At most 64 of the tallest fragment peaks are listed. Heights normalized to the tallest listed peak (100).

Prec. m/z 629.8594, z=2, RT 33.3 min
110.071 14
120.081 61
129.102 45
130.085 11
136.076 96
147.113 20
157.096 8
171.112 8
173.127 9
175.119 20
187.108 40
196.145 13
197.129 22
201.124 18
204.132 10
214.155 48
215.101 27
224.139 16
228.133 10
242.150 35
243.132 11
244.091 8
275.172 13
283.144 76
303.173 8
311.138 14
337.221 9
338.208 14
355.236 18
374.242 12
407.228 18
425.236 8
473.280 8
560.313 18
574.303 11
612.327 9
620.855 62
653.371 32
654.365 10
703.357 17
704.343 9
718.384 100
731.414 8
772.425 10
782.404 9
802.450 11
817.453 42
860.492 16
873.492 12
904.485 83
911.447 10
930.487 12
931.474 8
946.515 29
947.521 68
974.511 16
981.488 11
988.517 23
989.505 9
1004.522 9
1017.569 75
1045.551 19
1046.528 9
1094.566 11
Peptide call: QLLSVSASGLQR, 0.99
Error: +0.1 ppm | Matched intensity: 37% | Observed mass: 1257.704 Da
Ions assigned:
110.071 14 none
120.081 61 none
129.102 45 none
130.085 11 none
136.076 96 none
147.113 20 none
157.096 8 none
171.112 8 none
173.127 9 none
175.119 20 y1
187.108 40 none
196.145 13 none
197.129 22 none
201.124 18 none
204.132 10 none
214.155 48 a2
215.101 27 none
224.139 16 b2-H2O
228.133 10 none
242.150 35 b2
243.132 11 none
244.091 8 none
275.172 13 none
283.144 76 none
303.173 8 y2
311.138 14 none
337.221 9 b3-H2O
338.208 14 b3-NH3
355.236 18 b3
374.242 12 none
407.228 18 none
425.236 8 b4-NH3
473.280 8 y4
560.313 18 y5
574.303 11 none
612.327 9 none
620.855 62 p-H2O^2+
653.371 32 none
654.365 10 none
703.357 17 none
704.343 9 none
718.384 100 y7
731.414 8 none
772.425 10 none
782.404 9 none
802.450 11 none
817.453 42 y8
860.492 16 none
873.492 12 none
904.485 83 y9
911.447 10 none
930.487 12 none
931.474 8 none
946.515 29 none
947.521 68 none
974.511 16 none
981.488 11 none
988.517 23 none
989.505 9 none
1004.522 9 none
1017.569 75 y10
1045.551 19 none
1046.528 9 none
1094.566 11 none

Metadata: The biological source of the sample is Scophthalmus maximus. Proteins were cut into peptides with trypsin. Instrument: Q Exactive HF; fragmentation: HCD.